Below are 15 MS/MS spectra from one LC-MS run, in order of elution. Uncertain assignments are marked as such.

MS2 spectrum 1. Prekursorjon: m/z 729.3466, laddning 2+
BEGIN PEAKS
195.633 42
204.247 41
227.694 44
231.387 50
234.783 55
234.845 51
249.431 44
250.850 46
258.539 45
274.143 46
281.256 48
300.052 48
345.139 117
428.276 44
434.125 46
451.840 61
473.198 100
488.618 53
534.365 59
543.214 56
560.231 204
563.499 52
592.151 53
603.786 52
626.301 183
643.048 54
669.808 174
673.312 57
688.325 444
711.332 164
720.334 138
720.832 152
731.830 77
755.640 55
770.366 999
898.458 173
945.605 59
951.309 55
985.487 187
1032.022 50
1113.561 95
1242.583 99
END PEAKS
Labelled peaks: 673.31 y8, 770.37 y9 +P, 898.46 y10 +K, 985.49 y11 +S, 1113.56 y12 +Q, 1242.58 y13 +E, 345.14 b3 +SQE, 473.20 b4 +Q, 560.23 b5 +S, 688.33 b6 +K, 626.30 b13^2, 669.81 b14^2 +S, 720.33 precursor-H2O^2, 720.83 precursor-NH3^2
Matches: {"SQEQSKPPGPSGAST": "firm, 99%"}
Elemental formula: C59H96N18O25
Error: -0.5 ppm
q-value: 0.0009
Protein: Myeloid cell nuclear differentiation antigen (MNDA, P41218)

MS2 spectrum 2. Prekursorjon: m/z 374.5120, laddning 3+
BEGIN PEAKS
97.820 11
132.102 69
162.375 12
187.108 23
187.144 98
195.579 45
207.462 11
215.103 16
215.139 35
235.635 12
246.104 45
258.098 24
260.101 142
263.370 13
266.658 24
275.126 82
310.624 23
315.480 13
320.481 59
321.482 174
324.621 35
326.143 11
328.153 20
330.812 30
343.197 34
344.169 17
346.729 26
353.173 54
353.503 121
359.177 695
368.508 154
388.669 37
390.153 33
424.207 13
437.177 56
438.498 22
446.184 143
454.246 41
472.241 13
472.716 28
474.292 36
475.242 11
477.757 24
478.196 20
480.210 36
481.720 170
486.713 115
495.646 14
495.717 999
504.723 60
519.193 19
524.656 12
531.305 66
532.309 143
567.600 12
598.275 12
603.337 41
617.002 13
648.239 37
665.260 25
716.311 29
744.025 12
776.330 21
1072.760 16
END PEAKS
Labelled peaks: 132.10 y1 +I, 474.29 y4 +KDV, 603.34 y5 +E, 424.21 y7^2 +DE, 275.13 b2 +HH, 390.15 b3 +D, 195.58 b3^2, 519.19 b4 +E, 260.10 b4^2, 648.24 b5 +E, 324.62 b5^2, 776.33 b6 +K, 388.67 b6^2, 446.18 b7^2 +D, 495.72 b8^2 +V, 437.18 b7-H2O^2, 486.71 b8-H2O^2, 368.51 precursor-H2O^3, 187.11 int DV-CO, 215.10 int DV, 343.20 int KDV, 472.24 int EKDV
Matches: {"HHDEEKDVI": "firm, 99%"}
Elemental formula: C47H72N14O18
Error: -0.7 ppm
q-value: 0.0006
Protein: NADPH oxidase 2 (CYBB, P04839)

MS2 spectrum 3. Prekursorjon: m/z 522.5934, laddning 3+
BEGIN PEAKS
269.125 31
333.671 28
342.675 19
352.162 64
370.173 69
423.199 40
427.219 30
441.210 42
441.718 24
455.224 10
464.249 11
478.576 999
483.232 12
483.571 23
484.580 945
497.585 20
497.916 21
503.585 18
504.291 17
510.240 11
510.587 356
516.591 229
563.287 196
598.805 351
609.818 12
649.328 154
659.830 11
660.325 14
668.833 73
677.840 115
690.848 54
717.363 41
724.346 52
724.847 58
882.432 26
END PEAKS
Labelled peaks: 882.43 y8, 441.72 y8^2, 563.29 y10^2 +SR, 598.81 y11^2 +A, 649.33 y12^2 +T, 677.84 y13^2 +G, 484.58 y14^3 +P, 503.59 y15^3 +G, 269.13 b4, 370.17 b5 +T, 441.21 b6 +A, 342.68 b8^2 +SR, 724.85 b15^2, 668.83 y13-H2O^2, 717.36 y14-H2O^2, 352.16 b5-H2O, 423.20 b6-H2O, 333.67 b8-H2O^2, 516.59 precursor-H2O^3
Matches: {"GGPGTASRPSSSRSYV": "good, 90%"}
Elemental formula: C64H104N22O24
Error: -0.6 ppm
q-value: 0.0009
Protein: Vimentin (VIM, P08670)

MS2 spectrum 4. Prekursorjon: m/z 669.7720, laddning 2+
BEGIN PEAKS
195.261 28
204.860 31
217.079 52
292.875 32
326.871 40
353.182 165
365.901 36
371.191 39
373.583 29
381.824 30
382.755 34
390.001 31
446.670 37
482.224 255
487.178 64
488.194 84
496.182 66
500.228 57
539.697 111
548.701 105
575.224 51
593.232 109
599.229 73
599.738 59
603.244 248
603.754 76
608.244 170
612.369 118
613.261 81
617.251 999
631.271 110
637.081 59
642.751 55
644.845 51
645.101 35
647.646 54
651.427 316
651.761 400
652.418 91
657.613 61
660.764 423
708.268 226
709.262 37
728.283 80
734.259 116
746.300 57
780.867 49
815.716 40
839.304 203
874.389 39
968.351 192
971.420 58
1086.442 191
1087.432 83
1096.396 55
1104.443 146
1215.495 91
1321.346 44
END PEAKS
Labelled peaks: 593.23 y5, 708.27 y6 +D, 839.30 y7 +M, 968.35 y8 +E, 1096.40 y9 +Q, 548.70 y9^2, 371.19 b3 +ELQ, 500.23 b4 +E, 631.27 b5 +M, 746.30 b6 +D, 874.39 b7 +K, 1104.44 b9 +DD, 617.25 b10^2 +E, 217.08 y2-H2O, 575.22 y5-H2O, 539.70 y9-H2O^2, 353.18 b3-H2O, 482.22 b4-H2O, 613.26 b5-H2O, 728.28 b6-H2O, 971.42 b8-H2O, 1086.44 b9-H2O, 1087.43 b9-NH3, 1215.50 b10-H2O, 608.24 b10-H2O^2, 660.76 precursor-H2O^2, 488.19 int KDDE
Matches: {"ELQEMDKDDES": "firm, 99%"}
Elemental formula: C52H83N13O26S
Error: +0.1 ppm
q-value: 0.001
Protein: Rho GDP-dissociation inhibitor 2 (ARHGDIB, P52566)

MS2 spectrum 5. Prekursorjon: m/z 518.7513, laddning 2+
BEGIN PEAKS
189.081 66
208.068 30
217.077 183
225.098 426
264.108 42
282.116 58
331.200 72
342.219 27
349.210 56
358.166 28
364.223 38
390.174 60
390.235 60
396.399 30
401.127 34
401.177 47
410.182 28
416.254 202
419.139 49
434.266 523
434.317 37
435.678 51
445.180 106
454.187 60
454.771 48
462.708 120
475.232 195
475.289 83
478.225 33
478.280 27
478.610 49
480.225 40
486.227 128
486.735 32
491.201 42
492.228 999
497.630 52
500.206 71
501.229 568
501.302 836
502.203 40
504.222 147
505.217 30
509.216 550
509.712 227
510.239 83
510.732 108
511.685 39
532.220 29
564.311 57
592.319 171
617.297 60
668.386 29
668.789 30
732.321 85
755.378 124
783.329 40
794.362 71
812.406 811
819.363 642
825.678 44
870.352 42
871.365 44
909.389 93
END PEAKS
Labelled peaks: 478.28 y4, 592.32 y6 +GG, 755.38 y7 +Y, 812.41 y8 +G, 475.23 y9^2 +H, 225.10 b2 +SH, 282.12 b3 +G, 445.18 b4 +Y, 502.20 b5 +G, 358.17 b7^2 +GR, 264.11 b3-H2O, 510.24 precursor-NH3^2
Matches: {"SHGYGGRFGV": "firm, 99%"}
Elemental formula: C46H65N15O13
Error: -0.6 ppm
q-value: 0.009
Protein: Hematopoietic lineage cell-specific protein (HCLS1, P14317)
Likely co-fragmented peptide: SESDLNHSF, 2+, precursor 518.22. Ions: 390.17 y3, 419.14 b4, 504.22 y4, 532.22 b5, 783.33 b7, 819.36 y7, 870.35 b8

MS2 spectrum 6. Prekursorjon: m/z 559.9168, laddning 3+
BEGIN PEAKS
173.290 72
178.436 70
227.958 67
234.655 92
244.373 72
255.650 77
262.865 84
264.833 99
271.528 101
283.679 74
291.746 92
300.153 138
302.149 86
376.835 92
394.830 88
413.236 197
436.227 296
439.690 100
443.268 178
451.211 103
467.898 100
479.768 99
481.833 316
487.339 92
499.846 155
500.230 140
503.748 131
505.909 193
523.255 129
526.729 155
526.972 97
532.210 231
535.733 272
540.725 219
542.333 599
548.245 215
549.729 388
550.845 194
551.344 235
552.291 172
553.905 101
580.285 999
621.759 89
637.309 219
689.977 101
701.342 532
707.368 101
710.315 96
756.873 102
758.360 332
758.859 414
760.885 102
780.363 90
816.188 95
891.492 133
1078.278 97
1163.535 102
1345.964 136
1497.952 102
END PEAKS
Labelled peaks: 436.23 y4, 523.26 y5 +S, 580.29 y6 +G, 710.32 y14^2, 439.69 b9^2, 549.73 b11^2 +GY, 621.76 b13^2 +GS, 540.73 b11-H2O^2, 553.91 precursor-H2O^3
Matches: {"GSNFRGGSDGYGSGRGF": "good, 90%"}
Elemental formula: C70H100N24O25
Error: -0.3 ppm
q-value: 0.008
Protein: Heterogeneous nuclear ribonucleoproteins A2/B1 (HNRNPA2B1, P22626)

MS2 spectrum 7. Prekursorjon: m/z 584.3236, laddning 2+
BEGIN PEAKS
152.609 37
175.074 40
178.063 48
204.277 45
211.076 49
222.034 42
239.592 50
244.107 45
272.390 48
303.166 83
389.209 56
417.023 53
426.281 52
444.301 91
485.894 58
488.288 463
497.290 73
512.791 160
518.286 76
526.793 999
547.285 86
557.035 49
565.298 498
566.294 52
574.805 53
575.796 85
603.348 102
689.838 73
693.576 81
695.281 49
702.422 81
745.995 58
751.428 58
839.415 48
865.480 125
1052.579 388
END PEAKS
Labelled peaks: 603.35 y5, 702.42 y6 +V, 865.48 y7 +Y, 497.29 y8^2 +K, 175.07 b2 +SS, 303.17 b3 +K, 565.30 b5 +YV, 1052.58 b9, 526.79 b9^2, 488.29 y4-H2O, 547.29 b5-H2O, 518.29 b9-NH3^2
Matches: {"SSKYVPKYVP": "firm, 99%"}
Elemental formula: C56H86N12O15
Error: -0.8 ppm
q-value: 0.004
Protein: Lamina-associated polypeptide 2, isoforms beta/gamma (TMPO, P42167)

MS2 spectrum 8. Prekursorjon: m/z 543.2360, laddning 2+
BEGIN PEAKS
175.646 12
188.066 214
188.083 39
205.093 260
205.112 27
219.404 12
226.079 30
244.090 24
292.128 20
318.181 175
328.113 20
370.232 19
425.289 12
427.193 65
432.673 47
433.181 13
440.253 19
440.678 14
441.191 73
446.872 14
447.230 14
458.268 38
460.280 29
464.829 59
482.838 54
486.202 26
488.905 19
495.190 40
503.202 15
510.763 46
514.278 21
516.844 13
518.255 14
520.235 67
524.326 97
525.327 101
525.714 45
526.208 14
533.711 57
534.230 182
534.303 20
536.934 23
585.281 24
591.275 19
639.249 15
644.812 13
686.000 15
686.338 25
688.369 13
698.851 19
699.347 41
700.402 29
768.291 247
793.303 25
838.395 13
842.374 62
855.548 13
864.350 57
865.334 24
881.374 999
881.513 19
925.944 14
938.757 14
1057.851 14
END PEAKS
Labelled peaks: 205.09 y1 +W, 318.18 y2 +L, 447.23 y3 +E, 591.28 y5 +SG, 842.37 y7 +NH, 244.09 b2 +NE, 495.19 b4 +NH, 639.25 b6 +SG, 768.29 b7 +E, 881.37 b8 +L, 441.19 b8^2, 226.08 b2-H2O, 864.35 b8-NH3, 432.67 b8-NH3^2, 534.23 precursor-H2O^2
Matches: {"NENHSGELW": "firm, 99%"}
Elemental formula: C46H64N14O17
Error: +0.1 ppm
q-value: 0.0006
Protein: Scaffold protein ILK (ILK, Q13418)

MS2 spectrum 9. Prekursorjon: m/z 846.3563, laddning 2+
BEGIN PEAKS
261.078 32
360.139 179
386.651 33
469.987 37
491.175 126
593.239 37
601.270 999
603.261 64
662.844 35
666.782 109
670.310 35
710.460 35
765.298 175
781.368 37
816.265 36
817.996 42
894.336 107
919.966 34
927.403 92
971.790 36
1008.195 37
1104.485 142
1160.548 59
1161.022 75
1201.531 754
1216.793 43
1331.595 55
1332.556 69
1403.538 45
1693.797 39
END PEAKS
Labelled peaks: 593.24 y5, 765.30 y7 +GD, 894.34 y8 +E, 1104.49 y10 +PL, 1201.53 y11 +P, 601.27 y11^2, 1332.56 y12 +M, 666.78 y12^2, 360.14 b3 +TEE, 491.18 b4 +M, 927.40 b8
Matches: {"TEEMPPLEGDDDTSR": "good, 90%"}
Elemental formula: C67H106N18O31S
Error: -0.7 ppm
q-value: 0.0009

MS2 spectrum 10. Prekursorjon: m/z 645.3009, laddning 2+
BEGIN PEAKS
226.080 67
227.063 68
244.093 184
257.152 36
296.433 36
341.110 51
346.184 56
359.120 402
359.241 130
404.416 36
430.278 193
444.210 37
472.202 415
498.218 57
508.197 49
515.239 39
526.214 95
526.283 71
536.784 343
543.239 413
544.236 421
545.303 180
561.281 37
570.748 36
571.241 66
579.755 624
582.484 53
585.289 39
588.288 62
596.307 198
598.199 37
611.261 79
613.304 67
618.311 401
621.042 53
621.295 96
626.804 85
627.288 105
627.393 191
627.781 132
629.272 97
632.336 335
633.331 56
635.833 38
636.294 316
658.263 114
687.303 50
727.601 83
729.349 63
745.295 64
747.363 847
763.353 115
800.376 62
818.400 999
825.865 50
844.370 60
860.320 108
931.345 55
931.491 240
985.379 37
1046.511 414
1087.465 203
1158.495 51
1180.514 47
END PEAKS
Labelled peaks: 359.24 y3 +RAL, 430.28 y4 +A, 545.30 y5 +D, 632.34 y6 +S, 747.36 y7 +D, 818.40 y8 +A, 931.49 y9 +L, 1046.51 y10 +D, 244.09 b2 +NE, 359.12 b3 +D, 472.20 b4 +L, 543.24 b5 +A, 658.26 b6 +D, 745.30 b7 +S, 860.32 b8 +D, 1087.47 b10 +AR, 544.24 b10^2, 1158.50 b11 +A, 579.76 b11^2, 729.35 y7-H2O, 226.08 b2-H2O, 227.06 b2-NH3, 341.11 b3-H2O, 526.21 b5-NH3, 570.75 b11-H2O^2, 571.24 b11-NH3^2, 444.21 a4, 636.29 precursor-H2O^2
Matches: {"NEDLADSDARAL": "firm, 99%"}
Elemental formula: C51H84N16O23
Error: -1.8 ppm
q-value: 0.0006
Protein: Annexin A1 (ANXA1, P04083)

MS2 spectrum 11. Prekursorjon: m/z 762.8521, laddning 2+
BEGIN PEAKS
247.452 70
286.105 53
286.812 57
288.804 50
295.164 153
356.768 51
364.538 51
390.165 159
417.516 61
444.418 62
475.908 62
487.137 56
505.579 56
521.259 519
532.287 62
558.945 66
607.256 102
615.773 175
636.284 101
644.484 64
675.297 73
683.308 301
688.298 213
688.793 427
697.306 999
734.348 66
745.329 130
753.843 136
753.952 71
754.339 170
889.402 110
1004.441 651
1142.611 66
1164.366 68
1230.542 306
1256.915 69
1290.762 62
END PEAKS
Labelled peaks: 295.16 y2 +YI, 521.26 y4 +PE, 636.28 y5 +D, 532.29 b4, 889.40 b7 +NEN, 1004.44 b8 +D, 1230.54 b10 +PE, 615.77 b10^2, 697.31 b11^2 +Y, 607.26 b10-NH3^2, 688.30 b11-H2O^2, 688.79 b11-NH3^2, 753.84 precursor-H2O^2, 754.34 precursor-NH3^2, 390.17 int PEY
Matches: {"FDRINENDPEYI": "good, 90%"}
Elemental formula: C67H97N17O24
Error: +0.3 ppm
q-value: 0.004
Protein: Gamma-adducin (ADD3, Q9UEY8)

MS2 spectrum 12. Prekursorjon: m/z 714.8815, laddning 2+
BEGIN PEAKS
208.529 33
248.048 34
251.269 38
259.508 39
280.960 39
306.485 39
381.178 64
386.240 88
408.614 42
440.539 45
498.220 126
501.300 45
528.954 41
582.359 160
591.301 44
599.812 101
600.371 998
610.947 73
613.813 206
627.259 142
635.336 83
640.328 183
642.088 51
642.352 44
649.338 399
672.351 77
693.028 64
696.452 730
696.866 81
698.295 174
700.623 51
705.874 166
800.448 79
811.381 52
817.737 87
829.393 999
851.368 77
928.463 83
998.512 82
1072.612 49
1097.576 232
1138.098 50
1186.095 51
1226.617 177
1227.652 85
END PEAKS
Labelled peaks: 829.39 y8, 928.46 y9 +V, 501.30 b5, 600.37 b6 +V, 998.51 b10, 1097.58 b11 +V, 1226.62 b12 +E, 613.81 b12^2, 649.34 b13^2 +A, 811.38 y8-H2O, 582.36 b6-H2O, 640.33 b13-H2O^2, 705.87 precursor-H2O^2, 386.24 int KGTV, 498.22 int PDDAV, 627.26 int PDDAVE
Matches: {"TLKGTVPDDAVEAL": "good, 90%"}
Elemental formula: C62H105N15O23
Error: -1.6 ppm
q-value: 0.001
Protein: Calpastatin (CAST, P20810)

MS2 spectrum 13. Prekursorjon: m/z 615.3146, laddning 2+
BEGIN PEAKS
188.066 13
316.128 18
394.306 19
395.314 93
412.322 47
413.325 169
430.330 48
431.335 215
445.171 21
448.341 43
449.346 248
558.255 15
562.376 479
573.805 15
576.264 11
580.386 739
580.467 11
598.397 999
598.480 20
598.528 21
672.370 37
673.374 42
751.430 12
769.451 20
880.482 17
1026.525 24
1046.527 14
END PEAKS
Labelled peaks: 672.37 y5, 316.13 b3 +SPM, 445.17 b4 +E, 558.26 b5 +I
Matches: {"SPMEIPKELW": "good, 90%"}
Elemental formula: C57H88N12O16S
Error: -1.3 ppm
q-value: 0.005
Protein: Type II inositol 1,4,5-trisphosphate 5-phosphatase (INPP5B, P32019)

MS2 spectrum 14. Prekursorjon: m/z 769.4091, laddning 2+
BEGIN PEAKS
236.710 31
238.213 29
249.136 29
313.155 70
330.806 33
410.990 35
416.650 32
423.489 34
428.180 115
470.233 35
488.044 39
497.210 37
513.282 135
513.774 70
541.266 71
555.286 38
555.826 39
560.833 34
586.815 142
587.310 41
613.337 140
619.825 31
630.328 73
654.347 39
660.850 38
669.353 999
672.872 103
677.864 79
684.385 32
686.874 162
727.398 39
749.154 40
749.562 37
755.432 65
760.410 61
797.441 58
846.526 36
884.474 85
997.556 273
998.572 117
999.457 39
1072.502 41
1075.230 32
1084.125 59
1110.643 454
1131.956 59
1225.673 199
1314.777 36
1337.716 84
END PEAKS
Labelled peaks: 313.16 y2 +FF, 428.18 y3 +D, 541.27 y4 +I, 654.35 y5 +I, 999.46 y8 +ESE, 1337.72 y11 +PIK, 669.35 y11^2, 755.43 b7, 884.47 b8 +E, 997.56 b9 +I, 1110.64 b10 +I, 555.83 b10^2, 1225.67 b11 +D, 613.34 b11^2, 686.87 b12^2 +F, 555.29 y9-H2O^2, 660.85 y11-NH3^2, 677.86 b12-H2O^2, 760.41 precursor-H2O^2
Matches: {"SLPIKESEIIDFF": "firm, 99%"}
Elemental formula: C73H112N14O22
Error: -2.5 ppm
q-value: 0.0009
Protein: Small ribosomal subunit protein uS5 (RPS2, P15880)

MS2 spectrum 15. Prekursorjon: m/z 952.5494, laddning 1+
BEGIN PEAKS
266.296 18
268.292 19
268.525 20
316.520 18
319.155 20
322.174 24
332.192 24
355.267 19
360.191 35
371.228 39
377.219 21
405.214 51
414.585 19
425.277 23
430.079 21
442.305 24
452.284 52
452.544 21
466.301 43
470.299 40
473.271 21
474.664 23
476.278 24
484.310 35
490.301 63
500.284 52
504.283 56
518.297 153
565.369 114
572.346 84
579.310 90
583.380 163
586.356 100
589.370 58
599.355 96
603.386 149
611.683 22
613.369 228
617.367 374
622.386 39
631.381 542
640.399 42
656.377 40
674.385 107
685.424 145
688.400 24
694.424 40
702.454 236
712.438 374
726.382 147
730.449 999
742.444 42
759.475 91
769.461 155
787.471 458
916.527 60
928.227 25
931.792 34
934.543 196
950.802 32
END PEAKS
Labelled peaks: 322.17 y3 +VGF, 405.21 b3 +KEF, 518.30 b4 +I, 631.38 b5 +L, 730.45 b6 +V, 787.47 b7 +G, 500.28 b4-H2O, 613.37 b5-H2O, 712.44 b6-H2O, 769.46 b7-H2O, 377.22 a3, 490.30 a4, 603.39 a5, 702.45 a6, 759.48 a7, 934.54 precursor-H2O
Matches: {"KEFILVGF": "tentative, 60%", "ILFSGIVGF": "speculative, 25%"}

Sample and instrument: The sample under study is from Homo sapiens. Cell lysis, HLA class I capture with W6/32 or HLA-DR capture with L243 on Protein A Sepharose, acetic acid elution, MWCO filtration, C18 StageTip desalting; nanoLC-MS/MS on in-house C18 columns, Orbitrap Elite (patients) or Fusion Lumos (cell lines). No protease was used to prepare these peptides. The fragmentation method was CID.